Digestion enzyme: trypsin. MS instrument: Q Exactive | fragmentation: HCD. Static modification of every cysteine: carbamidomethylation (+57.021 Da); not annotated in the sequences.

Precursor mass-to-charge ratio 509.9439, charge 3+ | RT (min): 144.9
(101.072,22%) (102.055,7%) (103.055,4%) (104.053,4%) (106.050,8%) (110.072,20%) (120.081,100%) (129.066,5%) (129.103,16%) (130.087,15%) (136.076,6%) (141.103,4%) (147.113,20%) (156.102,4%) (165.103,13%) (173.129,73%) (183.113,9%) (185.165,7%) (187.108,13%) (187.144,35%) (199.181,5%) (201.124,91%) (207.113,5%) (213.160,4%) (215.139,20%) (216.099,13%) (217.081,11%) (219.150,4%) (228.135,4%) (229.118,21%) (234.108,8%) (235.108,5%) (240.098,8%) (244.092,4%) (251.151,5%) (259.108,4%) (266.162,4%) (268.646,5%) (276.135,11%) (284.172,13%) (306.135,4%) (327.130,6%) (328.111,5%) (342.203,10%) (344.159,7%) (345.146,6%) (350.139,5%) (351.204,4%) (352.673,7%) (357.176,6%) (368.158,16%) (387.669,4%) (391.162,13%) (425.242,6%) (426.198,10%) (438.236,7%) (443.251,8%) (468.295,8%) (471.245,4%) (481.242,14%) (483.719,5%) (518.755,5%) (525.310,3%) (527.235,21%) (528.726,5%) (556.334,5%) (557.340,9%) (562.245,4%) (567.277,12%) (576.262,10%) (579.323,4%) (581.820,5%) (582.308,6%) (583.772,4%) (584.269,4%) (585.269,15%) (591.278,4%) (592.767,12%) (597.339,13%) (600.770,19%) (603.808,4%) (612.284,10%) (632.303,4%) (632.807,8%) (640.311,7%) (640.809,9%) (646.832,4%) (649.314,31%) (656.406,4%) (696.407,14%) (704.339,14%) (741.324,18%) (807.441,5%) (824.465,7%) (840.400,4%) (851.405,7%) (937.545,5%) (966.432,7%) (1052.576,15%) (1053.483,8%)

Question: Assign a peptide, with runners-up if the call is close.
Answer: SLFQDLQVEALHK - near certain

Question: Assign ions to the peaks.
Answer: imm. Q (101.072) | imm. E (102.055) | imm. H (110.072) | imm. F (120.081) | y1-H2O+ (129.103) | y1-NH3+ (130.087) | y1+ (147.113) | a2+ (173.129) | b2-H2O+ (183.113) | b2+ (201.124) | y2-H2O+ (266.162) | y2+ (284.172) | int QDL (357.176) | int FQD (391.162) | y4+ (468.295) | y5-H2O+ (579.323) | y10-H2O++ (581.820) | y10-NH3++ (582.308) | b5+ (591.278) | y5+ (597.339) | y6+ (696.407) | y7-NH3+ (807.441) | y7+ (824.465) | y8+ (937.545) | y9+ (1052.576)

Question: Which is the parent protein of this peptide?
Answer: E3 ubiquitin-protein ligase UBR4 (UBR4, Q5T4S7, Homo sapiens), residues 486 to 498 (shared; other genes: 19).

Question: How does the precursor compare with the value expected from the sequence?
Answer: Calc. m/z 509.9437, error +0.4 ppm.

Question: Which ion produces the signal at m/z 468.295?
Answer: Ion y4+ is the peak at m/z 468.295: the last 4 residues (ALHK), charge 1+.